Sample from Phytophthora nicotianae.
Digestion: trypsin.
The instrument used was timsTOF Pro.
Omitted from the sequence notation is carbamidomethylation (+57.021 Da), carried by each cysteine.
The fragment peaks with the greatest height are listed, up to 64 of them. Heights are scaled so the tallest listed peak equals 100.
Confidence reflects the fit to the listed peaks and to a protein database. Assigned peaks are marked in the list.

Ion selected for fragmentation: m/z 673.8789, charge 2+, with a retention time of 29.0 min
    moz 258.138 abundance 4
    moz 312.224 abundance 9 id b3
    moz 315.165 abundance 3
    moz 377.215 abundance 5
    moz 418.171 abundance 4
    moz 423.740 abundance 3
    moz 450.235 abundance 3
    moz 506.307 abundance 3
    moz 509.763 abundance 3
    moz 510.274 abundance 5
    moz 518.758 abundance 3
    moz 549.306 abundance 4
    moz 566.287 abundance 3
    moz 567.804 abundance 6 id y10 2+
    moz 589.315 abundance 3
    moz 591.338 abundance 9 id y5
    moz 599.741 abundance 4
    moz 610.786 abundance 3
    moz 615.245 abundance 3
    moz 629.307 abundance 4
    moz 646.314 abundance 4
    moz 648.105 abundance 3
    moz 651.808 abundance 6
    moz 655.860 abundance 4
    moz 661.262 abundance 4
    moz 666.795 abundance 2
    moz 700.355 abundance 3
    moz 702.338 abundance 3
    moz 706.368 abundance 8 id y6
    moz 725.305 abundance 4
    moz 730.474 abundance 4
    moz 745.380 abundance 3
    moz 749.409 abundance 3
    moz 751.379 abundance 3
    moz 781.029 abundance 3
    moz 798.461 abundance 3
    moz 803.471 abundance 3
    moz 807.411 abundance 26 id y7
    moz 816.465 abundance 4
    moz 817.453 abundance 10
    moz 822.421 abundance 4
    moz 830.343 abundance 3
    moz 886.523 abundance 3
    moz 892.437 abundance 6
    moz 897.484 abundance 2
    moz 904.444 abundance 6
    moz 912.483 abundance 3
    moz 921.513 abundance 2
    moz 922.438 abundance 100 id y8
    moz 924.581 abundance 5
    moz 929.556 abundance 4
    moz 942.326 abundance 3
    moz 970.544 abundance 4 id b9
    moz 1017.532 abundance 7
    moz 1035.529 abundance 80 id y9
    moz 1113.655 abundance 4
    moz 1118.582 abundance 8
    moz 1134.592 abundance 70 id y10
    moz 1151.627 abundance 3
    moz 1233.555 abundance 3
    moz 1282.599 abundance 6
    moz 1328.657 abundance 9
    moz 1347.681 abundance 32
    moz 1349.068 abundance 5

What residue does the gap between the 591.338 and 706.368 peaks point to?
Gap 115.030: aspartate (D), residue mass 115.027.

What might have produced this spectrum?
1. LVVIDTDTLTEK | 99%

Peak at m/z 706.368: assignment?
The ion y6 accounts for m/z 706.368: the last 6 residues (DTLTEK), charge 1+.

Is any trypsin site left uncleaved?
It has none.

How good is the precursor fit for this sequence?
The mass error is +6.8 ppm, as the calculated m/z is 673.8743.